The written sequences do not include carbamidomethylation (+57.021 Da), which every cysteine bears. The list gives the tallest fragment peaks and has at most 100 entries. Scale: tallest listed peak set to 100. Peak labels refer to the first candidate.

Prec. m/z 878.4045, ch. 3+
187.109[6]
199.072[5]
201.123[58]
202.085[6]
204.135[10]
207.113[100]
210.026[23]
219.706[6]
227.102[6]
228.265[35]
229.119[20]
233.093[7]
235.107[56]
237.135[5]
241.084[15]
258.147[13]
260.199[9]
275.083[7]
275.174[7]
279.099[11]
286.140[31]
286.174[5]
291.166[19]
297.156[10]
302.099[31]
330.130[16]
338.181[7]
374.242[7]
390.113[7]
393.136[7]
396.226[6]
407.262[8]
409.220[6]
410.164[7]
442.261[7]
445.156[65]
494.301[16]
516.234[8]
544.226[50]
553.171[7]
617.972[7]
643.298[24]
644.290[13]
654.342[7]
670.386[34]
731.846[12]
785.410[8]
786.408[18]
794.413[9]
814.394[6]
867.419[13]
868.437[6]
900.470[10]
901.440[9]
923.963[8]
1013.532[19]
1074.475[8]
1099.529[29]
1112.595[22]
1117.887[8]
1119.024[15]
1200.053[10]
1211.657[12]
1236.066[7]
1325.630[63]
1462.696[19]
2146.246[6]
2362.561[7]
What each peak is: 260.199 [y2] | 407.262 [y3] | 204.135 [y3++] | 494.301 [y4] | 786.408 [y6] | 901.440 [y7] | 1099.529 [y9] | 1325.630 [y11] | 1462.696 [y12] | 731.846 [y12++] | 867.419 [y15++] | 923.963 [y16++] | 1200.053 [y20++] | 235.107 [b2] | 207.113 [a2] | 286.174 [int. LAT] | 338.181 [int. TVH] | 409.220 [int. ATVH] | 553.171 [int. YDNC]
ID: YAYDNCLATVHPEPTDYESFIK
Probability: 99%
Theoretical neutral mass: 2632.1792 Da
Precursor error: +4.7 ppm
Explained intensity: 36%
Bond coverage: 11 of 21
Residues whose order the peaks leave open: Y1-A2, Y3-C6, A8-V10, P12-E13, P14-T15, Y17-E18, I21-K22

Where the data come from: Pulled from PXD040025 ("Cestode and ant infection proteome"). The sample was sourced from Temnothorax nylanderi. Haemolymph in ammonium bicarbonate, reduced (DTT), alkylated (iodoacetamide), LysC/trypsin digested, C18 StageTip; nanoLC 50 cm C18, 90 min gradient, Orbitrap Exploris 480 Top20 DDA with HCD. Proteins were proteolysed with trypsin. The technique used to fragment the peptides was HCD.